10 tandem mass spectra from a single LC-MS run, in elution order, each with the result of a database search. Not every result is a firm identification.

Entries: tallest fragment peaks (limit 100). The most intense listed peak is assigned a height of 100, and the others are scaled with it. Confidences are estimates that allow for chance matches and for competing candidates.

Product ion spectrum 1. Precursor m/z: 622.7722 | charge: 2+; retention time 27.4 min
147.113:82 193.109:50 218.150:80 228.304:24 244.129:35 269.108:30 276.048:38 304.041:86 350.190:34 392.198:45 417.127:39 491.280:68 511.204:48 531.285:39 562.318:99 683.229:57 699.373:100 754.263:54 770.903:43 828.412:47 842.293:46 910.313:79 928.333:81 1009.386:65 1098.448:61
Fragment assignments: 147.113 = y1 +K | 218.150 = y2 +A | 491.280 = y5 +SSV | 562.318 = y6 +A | 699.373 = y7 +H | 350.190 = y7 2+ | 828.412 = y8 +E | 304.041 = b2 +C[+39.9949]C[+57.0215] | 417.127 = b3 +L | 683.229 = b5 +EH | 754.263 = b6 +A | 928.333 = b8 +SS | 1098.448 = b10 +VA | 910.313 = b8-H2O | 1009.386 = b9-H2O | 276.048 = a2
Proposed peptide: C[+39.9949]C[+57.0215]LEHASSVAK (0.90)
Theoretical neutral mass: 1243.5325 Da; Precursor error: -2.2 ppm; Share of listed intensity explained: 75%

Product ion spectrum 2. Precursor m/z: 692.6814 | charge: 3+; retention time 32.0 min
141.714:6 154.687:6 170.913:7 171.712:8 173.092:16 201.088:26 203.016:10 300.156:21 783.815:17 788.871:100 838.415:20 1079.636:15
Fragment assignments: 788.871 = y15 2+ | 838.415 = y16 2+ +V | 201.088 = b2 +AE | 300.156 = b3 +V | 173.092 = a2
Proposed peptide: AEVVVPATESDGDDSVVEKK at M+2 (0.60); anything else (0.40)

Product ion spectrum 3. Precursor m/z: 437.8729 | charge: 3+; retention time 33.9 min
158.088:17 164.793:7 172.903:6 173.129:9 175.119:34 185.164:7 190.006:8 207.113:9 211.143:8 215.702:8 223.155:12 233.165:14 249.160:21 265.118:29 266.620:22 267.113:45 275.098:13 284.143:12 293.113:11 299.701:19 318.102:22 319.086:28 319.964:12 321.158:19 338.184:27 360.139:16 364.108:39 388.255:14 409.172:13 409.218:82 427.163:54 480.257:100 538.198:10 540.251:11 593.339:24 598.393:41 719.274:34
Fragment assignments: 175.119 = y1 +R | 338.184 = y2 +Y | 540.251 = y4 +SD | 321.158 = y2-NH3
Proposed peptide: ESPVFNPSDYR at M+1 (0.20); ESSQ[+0.9840]TEGPRYR at M+1 (0.15); anything else (0.65)

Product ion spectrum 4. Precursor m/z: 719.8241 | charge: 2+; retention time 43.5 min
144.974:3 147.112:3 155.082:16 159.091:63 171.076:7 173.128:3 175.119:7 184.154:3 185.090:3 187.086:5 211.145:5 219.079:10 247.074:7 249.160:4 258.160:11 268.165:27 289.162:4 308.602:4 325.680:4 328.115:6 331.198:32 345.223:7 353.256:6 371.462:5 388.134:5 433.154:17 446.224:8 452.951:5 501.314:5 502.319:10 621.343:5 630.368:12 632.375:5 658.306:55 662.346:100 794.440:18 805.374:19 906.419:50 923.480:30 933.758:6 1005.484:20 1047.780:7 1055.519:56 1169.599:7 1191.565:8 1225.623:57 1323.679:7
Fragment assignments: 147.112 = y1 +K | 331.198 = y3 +PS | 446.224 = y4 +D | 658.306 = y6 +PD | 805.374 = y7 +F | 906.419 = y8 +T | 1005.484 = y9 +V | 1191.565 = y10 +W | 247.074 = b2 +DM | 433.154 = b3 +W | 219.079 = a2 | 328.115 = int PDD | 159.091 = imm. W
Proposed peptide: DMWVTFPDDPSK at M+1 (0.99)
Theoretical neutral mass: 1436.6282 Da; Share of listed intensity explained: 39%

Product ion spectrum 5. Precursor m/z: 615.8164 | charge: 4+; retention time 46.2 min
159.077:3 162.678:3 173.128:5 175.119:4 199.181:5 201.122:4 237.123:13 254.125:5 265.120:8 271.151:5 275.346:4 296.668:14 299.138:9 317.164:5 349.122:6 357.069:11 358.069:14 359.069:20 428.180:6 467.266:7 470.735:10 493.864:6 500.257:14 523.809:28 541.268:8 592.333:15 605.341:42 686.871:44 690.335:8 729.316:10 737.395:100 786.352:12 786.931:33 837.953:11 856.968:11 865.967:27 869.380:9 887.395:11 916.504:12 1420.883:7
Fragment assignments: 175.119 = y1 +R | 592.333 = y4 +NRF | 296.668 = y4 2+ | 467.266 = y7 2+ +ILD | 523.809 = y8 2+ +L | 605.341 = y9 2+ +Y | 686.871 = y10 2+ +Y | 737.395 = y11 2+ +T | 786.931 = y12 2+ +V | 865.967 = y14 2+ +GT | 271.151 = b2 +NR | 500.257 = b4 +TQ | 786.352 = b7 +NDG | 887.395 = b8 +T | 690.335 = y5-NH3 | 916.504 = y7-NH3 | 856.968 = y14-H2O 2+ | 254.125 = b2-NH3 | 299.138 = b5-NH3 2+ | 869.380 = b8-H2O | 159.077 = int GT | 173.128 = int TV-CO | 201.122 = int TV | 237.123 = int TY-CO | 265.120 = int TY | 428.180 = int TYY | 541.268 = int TYYL
Proposed peptide: NRTQNDGTVTYYLILDNRFR at M+1 (0.99)
Theoretical neutral mass: 2458.2353 Da; Share of listed intensity explained: 80%

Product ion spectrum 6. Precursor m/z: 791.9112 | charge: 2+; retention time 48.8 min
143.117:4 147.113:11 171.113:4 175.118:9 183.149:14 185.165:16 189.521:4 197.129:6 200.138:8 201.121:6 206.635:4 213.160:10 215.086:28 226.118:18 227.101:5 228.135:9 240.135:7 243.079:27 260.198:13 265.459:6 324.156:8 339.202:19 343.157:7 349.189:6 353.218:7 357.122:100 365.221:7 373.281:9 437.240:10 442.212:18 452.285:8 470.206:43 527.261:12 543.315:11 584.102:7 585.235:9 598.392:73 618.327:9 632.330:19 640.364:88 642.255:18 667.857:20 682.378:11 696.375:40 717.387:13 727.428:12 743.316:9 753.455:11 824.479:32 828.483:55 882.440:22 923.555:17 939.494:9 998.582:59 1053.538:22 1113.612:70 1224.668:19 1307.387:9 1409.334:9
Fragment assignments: 147.113 = y1 +K | 260.198 = y2 +L | 373.281 = y3 +I | 598.392 = y5 +PQ | 727.428 = y6 +E | 828.483 = y7 +T | 998.582 = y9 +GL | 1113.612 = y10 +D | 243.079 = b2 +C[+39.9949]V | 357.122 = b3 +N | 470.206 = b4 +L | 585.235 = b5 +D | 642.255 = b6 +G | 923.555 = y8-H2O | 215.086 = a2 | 442.212 = a4 | 143.117 = int GL-CO | 171.113 = int GL | 200.138 = int NL-CO | 226.118 = int PQ | 227.101 = int EP | 228.135 = int NL | 339.202 = int PQI | 452.285 = int PQIL
Proposed peptide: C[+39.9949]VNLDGLTEPQILK (0.75); anything else (0.25)

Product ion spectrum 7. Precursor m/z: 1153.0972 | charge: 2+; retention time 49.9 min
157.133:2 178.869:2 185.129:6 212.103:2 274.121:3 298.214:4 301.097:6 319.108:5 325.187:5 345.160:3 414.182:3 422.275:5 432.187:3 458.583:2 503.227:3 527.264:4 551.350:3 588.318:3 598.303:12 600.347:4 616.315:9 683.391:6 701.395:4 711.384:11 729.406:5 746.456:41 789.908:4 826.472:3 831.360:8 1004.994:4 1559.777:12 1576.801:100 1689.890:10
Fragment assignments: 422.275 = y3 +FKK | 746.456 = y6 +PNL | 1576.801 = y13 | 1689.890 = y14 +L | 185.129 = b2 +AL | 298.214 = b3 +L | 616.315 = b6 +C[+57.0215]GT | 729.406 = b7 +L | 1559.777 = y13-NH3 | 598.303 = b6-H2O | 711.384 = b7-H2O | 157.133 = a2 | 588.318 = a6 | 212.103 = int PN | 274.121 = int LC[+57.0215] | 301.097 = int C[+57.0215]GT-H2O | 319.108 = int C[+57.0215]GT | 325.187 = int NIP | 600.347 = int PNLFK
Proposed peptide: ALLC[+57.0215]GTLPFDDENIPNLFKK (0.90)
Theoretical neutral mass: 2304.1824 Da; Precursor error: -1.1 ppm; Share of listed intensity explained: 83%

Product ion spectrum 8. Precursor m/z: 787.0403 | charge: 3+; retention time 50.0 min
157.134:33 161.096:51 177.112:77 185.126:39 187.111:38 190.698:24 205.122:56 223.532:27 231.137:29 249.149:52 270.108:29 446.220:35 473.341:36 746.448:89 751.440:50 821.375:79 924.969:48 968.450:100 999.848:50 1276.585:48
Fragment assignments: 821.375 = y7 | 968.450 = y8 +F | 1276.585 = b11
Proposed peptide: GAMPDREC[+57.0215]FVLLFESC[+57.0215]ANLK at M+2 (0.60); anything else (0.40)

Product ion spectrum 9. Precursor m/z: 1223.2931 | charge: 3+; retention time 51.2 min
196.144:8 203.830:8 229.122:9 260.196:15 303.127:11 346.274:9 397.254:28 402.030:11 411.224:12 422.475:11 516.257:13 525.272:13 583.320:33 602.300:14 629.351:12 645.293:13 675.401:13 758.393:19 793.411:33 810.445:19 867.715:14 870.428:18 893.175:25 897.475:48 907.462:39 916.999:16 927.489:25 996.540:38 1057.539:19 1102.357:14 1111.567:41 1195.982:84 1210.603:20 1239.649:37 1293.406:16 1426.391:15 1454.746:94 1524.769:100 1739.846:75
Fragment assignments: 260.196 = y2 +IK | 397.254 = y3 +H | 583.320 = y5 +GE | 810.445 = y7 +NL | 897.475 = y8 +S | 996.540 = y9 +V | 1111.567 = y10 +D | 1239.649 = y11 +Q | 1524.769 = y14 +GLD | 1739.846 = y16 +SQ | 870.428 = y16 2+ | 1454.746 = y26 2+ | 516.257 = b5 | 629.351 = b6 +L | 758.393 = b7 +E | 793.411 = b14 2+ | 907.462 = b16 2+ +VE
Proposed peptide: VSSLELEPIKDTC[+57.0215]IVELSQGLDQDVSNLGEHIK at M+2 (0.90)
Theoretical neutral mass: 3664.8506 Da; Share of listed intensity explained: 64%

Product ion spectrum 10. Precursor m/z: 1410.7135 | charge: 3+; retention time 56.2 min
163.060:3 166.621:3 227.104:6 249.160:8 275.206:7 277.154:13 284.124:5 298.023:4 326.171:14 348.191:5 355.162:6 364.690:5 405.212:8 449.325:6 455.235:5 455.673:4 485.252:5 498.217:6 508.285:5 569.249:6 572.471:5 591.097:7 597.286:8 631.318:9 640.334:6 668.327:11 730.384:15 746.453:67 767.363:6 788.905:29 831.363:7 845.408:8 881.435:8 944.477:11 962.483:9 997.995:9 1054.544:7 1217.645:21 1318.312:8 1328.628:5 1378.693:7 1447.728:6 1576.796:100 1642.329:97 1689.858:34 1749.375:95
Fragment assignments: 275.206 = y2 +KK | 746.453 = y6 | 1217.645 = y10 | 1576.796 = y13 +PFD | 788.905 = y13 2+ | 1689.858 = y14 +L | 1642.329 = y28 2+ | 1749.375 = y30 2+ +DV | 277.154 = b2 +LY | 348.191 = b3 +A | 405.212 = b4 +G | 631.318 = b6 +PE | 730.384 = b7 +V | 845.408 = b8 +D | 944.477 = b9 +V | 249.160 = a2 | 227.104 = int PE | 284.124 = int GPE | 326.171 = int PEV | 355.162 = int AGPE
Proposed peptide: LYAGPEVDVWSC[+57.0215]GVILYALLC[+57.0215]GTLPFDDENIPNLFKK at M+3 (0.90)
Theoretical neutral mass: 4226.1108 Da; Share of listed intensity explained: 78%

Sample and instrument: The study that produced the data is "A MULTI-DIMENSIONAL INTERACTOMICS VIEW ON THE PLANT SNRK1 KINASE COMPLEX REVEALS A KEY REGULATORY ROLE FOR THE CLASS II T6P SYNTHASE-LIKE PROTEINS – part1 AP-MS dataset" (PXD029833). The sample analysed here came from Arabidopsis thaliana. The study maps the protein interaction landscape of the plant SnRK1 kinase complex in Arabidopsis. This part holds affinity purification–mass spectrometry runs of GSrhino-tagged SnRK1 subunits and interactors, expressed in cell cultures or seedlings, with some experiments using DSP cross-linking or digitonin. GSrhino tag affinity purification on IgG magnetic beads from total protein extracts (some with DSP cross-linking or digitonin, or TAP), on-bead or in-solution Trypsin/Lys-C digestion, label-free LC-MS/MS on LTQ Orbitrap Velos or Q Exactive. Protease: trypsin.